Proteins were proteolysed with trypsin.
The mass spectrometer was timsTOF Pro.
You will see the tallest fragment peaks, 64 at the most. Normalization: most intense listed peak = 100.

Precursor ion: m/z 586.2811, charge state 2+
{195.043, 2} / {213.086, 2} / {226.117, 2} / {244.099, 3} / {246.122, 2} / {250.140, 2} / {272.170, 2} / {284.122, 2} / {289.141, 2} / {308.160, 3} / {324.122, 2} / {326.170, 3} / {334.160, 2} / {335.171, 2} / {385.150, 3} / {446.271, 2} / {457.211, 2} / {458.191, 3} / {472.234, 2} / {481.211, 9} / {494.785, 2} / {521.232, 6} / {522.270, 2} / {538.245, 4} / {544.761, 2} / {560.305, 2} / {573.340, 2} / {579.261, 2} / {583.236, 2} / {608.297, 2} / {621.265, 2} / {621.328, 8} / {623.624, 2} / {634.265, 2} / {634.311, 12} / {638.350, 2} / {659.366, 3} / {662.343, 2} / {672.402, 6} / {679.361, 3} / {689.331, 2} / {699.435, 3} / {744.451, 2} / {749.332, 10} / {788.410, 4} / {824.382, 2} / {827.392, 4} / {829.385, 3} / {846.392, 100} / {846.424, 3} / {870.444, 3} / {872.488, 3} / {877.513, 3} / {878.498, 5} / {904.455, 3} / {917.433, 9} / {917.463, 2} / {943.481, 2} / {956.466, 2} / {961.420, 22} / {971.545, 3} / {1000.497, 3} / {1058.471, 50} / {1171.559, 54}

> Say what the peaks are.
* 521.232 = y3
* 634.311 = y4
* 749.332 = y5
* 846.392 = y6
* 961.420 = y7
* 481.211 = y7^2
* 1058.471 = y8
* 326.170 = b3
* 538.245 = b5
* 308.160 = b3-H2O
* 1171.559 = parent
* 213.086 = internal PD

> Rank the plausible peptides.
{"LPDPDIC(+57.02)WR": "99%"}

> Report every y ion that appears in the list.
y3, y4, y5, y6, y7 and y8.